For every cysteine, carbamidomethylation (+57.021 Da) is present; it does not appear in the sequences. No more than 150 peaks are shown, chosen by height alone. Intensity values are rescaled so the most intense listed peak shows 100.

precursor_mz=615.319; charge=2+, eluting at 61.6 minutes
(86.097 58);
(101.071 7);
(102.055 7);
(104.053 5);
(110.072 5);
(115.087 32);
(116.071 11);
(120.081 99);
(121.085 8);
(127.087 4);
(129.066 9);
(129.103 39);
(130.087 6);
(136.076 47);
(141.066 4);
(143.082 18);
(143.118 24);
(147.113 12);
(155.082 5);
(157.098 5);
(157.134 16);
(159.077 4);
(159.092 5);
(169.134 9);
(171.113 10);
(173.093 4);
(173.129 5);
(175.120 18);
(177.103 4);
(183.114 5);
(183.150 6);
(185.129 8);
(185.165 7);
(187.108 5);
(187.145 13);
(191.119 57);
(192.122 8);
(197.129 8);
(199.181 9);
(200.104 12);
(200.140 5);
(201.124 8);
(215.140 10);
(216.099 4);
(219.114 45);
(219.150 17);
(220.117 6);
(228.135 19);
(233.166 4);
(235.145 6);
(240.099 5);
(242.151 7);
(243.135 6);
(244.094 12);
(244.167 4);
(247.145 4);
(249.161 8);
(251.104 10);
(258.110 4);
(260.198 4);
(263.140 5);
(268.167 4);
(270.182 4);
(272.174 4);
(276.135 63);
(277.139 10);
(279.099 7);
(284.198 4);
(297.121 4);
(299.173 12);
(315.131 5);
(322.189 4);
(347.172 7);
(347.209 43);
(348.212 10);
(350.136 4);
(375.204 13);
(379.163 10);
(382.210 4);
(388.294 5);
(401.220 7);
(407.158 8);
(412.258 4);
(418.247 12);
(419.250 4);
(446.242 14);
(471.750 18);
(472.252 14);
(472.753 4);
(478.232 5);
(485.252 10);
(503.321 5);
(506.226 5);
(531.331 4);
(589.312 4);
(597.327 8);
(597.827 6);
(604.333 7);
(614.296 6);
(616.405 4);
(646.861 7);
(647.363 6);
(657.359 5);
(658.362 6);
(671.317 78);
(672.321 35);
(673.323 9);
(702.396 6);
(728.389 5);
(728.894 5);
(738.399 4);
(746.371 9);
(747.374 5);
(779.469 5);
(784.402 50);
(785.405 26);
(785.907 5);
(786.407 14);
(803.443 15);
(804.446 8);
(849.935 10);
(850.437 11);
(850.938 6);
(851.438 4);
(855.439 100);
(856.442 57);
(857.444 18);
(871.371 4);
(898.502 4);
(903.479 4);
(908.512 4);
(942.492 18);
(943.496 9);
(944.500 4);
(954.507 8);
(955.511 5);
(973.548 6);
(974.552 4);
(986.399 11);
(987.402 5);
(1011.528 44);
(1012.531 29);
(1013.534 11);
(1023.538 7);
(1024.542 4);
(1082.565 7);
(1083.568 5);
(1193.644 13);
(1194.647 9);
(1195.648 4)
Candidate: FAGVAIGEYFR [secure, 99%]
PTMs: none
Calculated monoisotopic mass: 1228.6241 Da
Matched intensity: 63%
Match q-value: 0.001
Neutral mass: 1228.623 Da
Explained peaks:
175.120	y1
322.189	y2
485.252	y3
671.317	y5
784.402	y6
855.439	y7
954.507	y8
1011.528	y9
1082.565	y10
219.114	b2
276.135	b3
375.204	b4
446.242	b5
191.119	a2
347.209	a4
418.247	a5
101.071	internal AG-28
129.066	internal AG
129.103	internal GV-28
143.118	internal VA-28
157.098	internal GV
157.134	internal AI-28
171.113	internal VA
185.129	internal AI
228.135	internal AGV
242.151	internal AIG
284.198	internal VAI
299.173	internal AGVA
350.136	internal GEY
86.097	L/I immonium
102.055	E immonium
120.081	F immonium
136.076	Y immonium
121.085	F immonium M+1
192.122	a2 M+1
220.117	b2 M+1
277.139	b3 M+1
348.212	a4 M+1
419.250	a5 M+1
672.321	y5 M+1
673.323	y5 M+2
785.405	y6 M+1
786.407	y6 M+2
856.442	y7 M+1
857.444	y7 M+2
955.511	y8 M+1
1012.531	y9 M+1
1013.534	y9 M+2
1083.568	y10 M+1

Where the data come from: Sample details: organism: mouse cecal microbiota; treatment: 100% U-13C glucose labelling; medium: deoxygenated M9 medium with 0.3 g/L sodium thioglycolate; setting: anaerobic incubation. Proteolytic enzyme: trypsin. Instrument and fragmentation method: Orbitrap Fusion Lumos, HCD.